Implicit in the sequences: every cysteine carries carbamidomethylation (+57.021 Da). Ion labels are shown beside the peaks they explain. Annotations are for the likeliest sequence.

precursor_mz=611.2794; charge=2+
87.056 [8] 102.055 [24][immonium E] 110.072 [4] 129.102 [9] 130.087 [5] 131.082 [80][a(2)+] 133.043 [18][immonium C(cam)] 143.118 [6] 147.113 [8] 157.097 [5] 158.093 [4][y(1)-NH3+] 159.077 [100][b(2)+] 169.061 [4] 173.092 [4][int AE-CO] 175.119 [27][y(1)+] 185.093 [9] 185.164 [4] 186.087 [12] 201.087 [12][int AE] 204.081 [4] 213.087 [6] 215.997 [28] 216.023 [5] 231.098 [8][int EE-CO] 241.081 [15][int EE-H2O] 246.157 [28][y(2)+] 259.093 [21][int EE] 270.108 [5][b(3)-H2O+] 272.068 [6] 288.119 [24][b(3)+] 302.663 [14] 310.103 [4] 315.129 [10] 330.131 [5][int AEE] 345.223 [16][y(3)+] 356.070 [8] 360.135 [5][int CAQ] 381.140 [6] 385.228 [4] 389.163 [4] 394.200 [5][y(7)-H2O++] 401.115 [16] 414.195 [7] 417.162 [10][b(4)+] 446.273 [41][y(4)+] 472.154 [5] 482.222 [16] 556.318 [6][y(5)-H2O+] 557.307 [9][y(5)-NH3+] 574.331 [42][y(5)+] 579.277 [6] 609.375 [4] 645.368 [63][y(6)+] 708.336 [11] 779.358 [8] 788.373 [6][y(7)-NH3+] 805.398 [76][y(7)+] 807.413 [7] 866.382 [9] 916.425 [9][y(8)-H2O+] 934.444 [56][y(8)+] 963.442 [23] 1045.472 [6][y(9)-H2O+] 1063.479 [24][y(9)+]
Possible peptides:
- SAEECAQTVAR (99%)
Modified residues: only the fixed ones
Molecular formula: C47H80N16O20S
Calculated monoisotopic mass: 1220.5456 Da
Intensity explained: 72%
Cleavages seen: 9 of 10
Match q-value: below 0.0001
Measured neutral mass: 1220.544 Da
Order not shown by the fragments: S1-A2

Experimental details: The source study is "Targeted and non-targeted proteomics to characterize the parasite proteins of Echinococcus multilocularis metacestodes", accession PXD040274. organism=Echinococcus multilocularis. Conditions of this sample: material: metacestode vesicle tissue; method: nanoLC C18, Q Exactive, data-dependent label-free. Proteins were subjected to digestion with trypsin. Ions fragmented via HCD.